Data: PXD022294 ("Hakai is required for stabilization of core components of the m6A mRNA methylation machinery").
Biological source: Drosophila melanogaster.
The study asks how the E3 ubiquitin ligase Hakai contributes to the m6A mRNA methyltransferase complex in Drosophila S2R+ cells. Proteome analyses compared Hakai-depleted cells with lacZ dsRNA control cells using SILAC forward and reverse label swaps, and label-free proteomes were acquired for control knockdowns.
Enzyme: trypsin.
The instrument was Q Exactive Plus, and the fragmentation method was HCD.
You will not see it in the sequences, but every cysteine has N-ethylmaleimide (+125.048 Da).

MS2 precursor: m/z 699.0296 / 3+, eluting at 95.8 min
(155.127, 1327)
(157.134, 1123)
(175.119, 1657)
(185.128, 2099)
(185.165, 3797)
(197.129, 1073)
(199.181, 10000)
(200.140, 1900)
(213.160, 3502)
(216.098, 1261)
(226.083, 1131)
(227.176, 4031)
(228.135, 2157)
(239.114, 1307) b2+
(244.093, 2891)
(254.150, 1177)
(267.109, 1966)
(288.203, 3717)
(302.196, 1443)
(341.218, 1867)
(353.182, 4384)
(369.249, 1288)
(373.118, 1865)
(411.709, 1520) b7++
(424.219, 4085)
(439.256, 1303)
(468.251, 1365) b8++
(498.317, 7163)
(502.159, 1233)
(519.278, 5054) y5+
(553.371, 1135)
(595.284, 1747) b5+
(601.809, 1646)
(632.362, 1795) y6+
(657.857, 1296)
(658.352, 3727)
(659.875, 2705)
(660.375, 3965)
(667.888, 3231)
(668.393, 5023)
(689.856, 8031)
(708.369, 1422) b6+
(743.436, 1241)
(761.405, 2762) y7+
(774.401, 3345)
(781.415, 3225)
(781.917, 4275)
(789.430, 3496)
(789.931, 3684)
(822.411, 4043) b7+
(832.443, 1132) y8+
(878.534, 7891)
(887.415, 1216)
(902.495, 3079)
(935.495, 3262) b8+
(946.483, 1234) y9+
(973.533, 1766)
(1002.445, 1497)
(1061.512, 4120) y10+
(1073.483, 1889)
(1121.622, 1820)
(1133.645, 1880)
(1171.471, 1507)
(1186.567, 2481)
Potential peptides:
- THEININLVDNAELPSTSK (prob. 0.99)
Mods: none
Calculated monoisotopic mass: 2094.0593 Da
Share of listed intensity explained: 18%
Bond coverage: 11 of 18
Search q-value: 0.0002
Species: Drosophila melanogaster
Measured neutral mass: 2094.067 Da
Residues the ladder does not order: T1-H2, E3-N5, P15-K19